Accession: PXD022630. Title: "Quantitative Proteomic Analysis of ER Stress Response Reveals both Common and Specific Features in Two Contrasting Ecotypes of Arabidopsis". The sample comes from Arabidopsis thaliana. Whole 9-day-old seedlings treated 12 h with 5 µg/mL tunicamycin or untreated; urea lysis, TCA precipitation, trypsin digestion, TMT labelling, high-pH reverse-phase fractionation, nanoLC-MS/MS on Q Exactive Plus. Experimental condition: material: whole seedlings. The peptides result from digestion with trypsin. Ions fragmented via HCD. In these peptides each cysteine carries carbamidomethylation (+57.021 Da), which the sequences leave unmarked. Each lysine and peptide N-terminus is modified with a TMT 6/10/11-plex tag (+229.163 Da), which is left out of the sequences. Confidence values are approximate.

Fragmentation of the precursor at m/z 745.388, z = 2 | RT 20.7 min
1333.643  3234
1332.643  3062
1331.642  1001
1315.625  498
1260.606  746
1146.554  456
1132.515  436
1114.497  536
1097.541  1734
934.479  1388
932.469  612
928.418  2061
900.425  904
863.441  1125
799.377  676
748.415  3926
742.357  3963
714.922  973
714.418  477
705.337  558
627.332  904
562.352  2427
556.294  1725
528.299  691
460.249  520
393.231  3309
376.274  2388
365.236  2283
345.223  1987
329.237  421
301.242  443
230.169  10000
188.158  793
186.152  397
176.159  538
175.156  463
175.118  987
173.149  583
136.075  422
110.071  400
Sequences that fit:
1. YYADGEWK - very strong, 99%
Modifications: only the fixed ones
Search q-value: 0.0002
Neutral mass: 1488.761 Da
Order not shown by the fragments: none
Peak labels: 136.08 is immonium Y; 230.17 is whole tag; 365.24 is a1; 376.27 is y1; 393.23 is b1; 528.30 is a2; 556.29 is b2; 562.35 is y2; 627.33 is b3; 742.36 is b4; 748.42 is y4; 799.38 is b5; 863.44 is y5; 900.43 is a6; 928.42 is b6; 934.48 is y6; 1097.54 is y7; 1114.50 is b7